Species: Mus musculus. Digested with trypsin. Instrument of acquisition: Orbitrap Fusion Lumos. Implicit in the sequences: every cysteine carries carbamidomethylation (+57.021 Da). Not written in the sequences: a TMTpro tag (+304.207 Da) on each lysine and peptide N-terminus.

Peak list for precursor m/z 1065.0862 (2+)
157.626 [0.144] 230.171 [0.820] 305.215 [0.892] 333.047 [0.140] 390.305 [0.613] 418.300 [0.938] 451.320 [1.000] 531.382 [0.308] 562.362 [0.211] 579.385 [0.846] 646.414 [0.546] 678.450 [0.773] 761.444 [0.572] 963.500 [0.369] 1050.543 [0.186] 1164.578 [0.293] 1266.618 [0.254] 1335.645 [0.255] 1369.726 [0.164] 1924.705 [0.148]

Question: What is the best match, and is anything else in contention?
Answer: {"ILDDSDSNTSVVQK": "99%"}

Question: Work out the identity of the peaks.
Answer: y1 = 451.320; b1 = 418.300; intact tag = 305.215; y2 = 579.385; y3 = 678.450; a1 = 390.305; b4 = 761.444; b3 = 646.414; b6 = 963.500; b2 = 531.382; b8 = 1164.578; b10-NH3 = 1335.645; y2-NH3 = 562.362; b7 = 1050.543